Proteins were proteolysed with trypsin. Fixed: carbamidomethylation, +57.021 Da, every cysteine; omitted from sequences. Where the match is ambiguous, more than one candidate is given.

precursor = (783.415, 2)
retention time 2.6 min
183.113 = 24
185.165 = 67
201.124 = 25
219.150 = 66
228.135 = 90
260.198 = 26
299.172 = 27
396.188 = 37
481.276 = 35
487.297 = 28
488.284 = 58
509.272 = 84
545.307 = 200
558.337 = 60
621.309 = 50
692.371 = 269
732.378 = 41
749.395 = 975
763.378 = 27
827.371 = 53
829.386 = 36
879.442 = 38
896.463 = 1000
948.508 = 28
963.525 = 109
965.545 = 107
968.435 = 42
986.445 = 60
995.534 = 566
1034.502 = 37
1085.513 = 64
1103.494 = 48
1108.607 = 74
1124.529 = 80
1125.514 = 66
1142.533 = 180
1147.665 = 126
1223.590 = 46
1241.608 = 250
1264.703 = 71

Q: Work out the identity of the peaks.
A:
| m/z | ion |
|---|---|
| 260.198 | y2 |
| 488.284 | y4 |
| 545.307 | y5 |
| 692.371 | y6 |
| 749.395 | y7 |
| 896.463 | y8 |
| 995.534 | y9 |
| 1108.607 | y10 |
| 1264.703 | y12 |
| 732.378 | y7-NH3 |
| 879.442 | y8-NH3 |
| 228.135 | NI internal |

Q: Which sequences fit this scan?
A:
- DSVGVIVFGFGNNIK	probable